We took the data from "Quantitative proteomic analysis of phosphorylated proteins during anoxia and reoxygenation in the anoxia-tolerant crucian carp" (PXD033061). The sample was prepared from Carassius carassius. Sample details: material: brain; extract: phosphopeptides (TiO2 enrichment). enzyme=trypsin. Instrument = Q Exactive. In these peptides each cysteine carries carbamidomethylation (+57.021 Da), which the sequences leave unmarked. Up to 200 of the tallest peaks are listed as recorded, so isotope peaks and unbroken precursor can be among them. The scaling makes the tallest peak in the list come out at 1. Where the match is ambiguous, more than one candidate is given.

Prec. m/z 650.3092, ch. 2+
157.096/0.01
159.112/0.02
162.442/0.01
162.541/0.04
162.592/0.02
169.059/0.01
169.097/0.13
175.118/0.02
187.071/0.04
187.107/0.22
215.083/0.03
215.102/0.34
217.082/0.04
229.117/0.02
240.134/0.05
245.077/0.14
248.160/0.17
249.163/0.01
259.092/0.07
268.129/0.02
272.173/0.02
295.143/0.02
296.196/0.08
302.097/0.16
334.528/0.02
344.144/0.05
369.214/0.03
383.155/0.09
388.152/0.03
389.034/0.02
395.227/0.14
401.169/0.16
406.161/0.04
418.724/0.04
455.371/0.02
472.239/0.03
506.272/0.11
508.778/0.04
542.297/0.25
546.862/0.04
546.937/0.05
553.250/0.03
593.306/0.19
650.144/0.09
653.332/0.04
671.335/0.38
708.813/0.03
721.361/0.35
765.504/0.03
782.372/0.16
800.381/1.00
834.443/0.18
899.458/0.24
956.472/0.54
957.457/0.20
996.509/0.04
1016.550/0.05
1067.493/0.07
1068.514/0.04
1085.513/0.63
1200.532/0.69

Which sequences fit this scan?
VDEGVEEFFTK, very strong, 99%

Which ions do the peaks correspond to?
800.381 y6
1200.532 y10
1085.513 y9
956.472 y8
671.335 y5
215.102 b2
542.297 y4
899.458 y7
187.107 a2
248.160 y2
302.097 DEG internal
782.372 y6-H2O
401.169 b4
395.227 y3
245.077 DE internal
383.155 b4-H2O
259.092 EE internal
1067.493 y9-H2O
344.144 b3
217.082 DE-CO internal
406.161 EEF internal
653.332 y5-H2O
187.071 EG internal
388.152 EEF-H2O internal
295.143 FF internal
229.117 VE internal
169.059 EG-H2O internal
157.096 GV internal
249.163 y2 13C

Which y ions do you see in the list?
y2, y3, y4, y5, y6, y7, y8, y9 and y10.